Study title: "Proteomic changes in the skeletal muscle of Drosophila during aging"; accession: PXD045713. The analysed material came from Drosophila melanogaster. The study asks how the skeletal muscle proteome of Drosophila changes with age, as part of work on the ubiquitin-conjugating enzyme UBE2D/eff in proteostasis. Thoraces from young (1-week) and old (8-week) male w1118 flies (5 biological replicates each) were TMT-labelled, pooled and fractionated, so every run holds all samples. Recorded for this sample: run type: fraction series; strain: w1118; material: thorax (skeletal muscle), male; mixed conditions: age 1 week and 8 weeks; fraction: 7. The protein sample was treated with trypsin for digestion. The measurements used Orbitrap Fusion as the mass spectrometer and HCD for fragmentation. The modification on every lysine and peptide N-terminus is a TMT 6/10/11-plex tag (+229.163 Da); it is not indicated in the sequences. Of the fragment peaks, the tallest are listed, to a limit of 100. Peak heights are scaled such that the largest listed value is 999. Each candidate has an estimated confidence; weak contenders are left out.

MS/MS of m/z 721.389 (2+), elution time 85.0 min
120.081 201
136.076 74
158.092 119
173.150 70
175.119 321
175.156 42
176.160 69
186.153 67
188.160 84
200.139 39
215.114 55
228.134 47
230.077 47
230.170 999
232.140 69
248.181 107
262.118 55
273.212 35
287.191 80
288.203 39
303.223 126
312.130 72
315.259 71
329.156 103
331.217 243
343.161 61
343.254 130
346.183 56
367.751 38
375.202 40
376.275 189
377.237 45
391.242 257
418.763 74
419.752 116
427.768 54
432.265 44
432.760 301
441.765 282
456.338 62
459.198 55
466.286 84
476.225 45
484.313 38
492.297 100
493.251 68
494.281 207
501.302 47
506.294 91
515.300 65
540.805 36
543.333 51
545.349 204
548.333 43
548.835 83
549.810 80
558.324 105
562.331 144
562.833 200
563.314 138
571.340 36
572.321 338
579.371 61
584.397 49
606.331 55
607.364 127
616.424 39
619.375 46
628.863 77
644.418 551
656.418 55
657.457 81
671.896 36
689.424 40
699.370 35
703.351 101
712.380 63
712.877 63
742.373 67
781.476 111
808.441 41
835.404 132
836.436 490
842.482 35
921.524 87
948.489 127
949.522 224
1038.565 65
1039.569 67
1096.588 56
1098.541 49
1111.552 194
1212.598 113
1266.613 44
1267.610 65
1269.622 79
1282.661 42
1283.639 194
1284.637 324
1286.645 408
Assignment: TYLDNLFNGR
Confidence: near certain, 99%
Intensity explained: 40%; Backbone bonds with an ion: 8 of 9; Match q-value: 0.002; From protein: IP09473p (Dmel\CG14259, Q9VB79); Taxon: Drosophila melanogaster; Measured neutral mass: 1440.763 Da; Order taken from the database: D4-N5
Identified fragments: intact tag 230.170; b5 836.436; y1 175.119; b1 331.217; b6 949.522; b2 494.281; Imm-F 120.081; y9 1111.552; y7 835.404; b3 607.364; y8 948.489; a1 303.223; y1-NH3 158.092; y3-NH3 329.156; y6-NH3 703.351; a6 921.524; a2 466.286; Imm-Y 136.076; y2 232.140; y4 493.251; p-NH3^2+ 712.877; p-H2O^2+ 712.380; internal LDN 343.161; a3 579.371; b7 1096.588; y3 346.183; y5 606.331; y2-NH3 215.114; y4-NH3 476.225; a5 808.441; internal NLF 375.202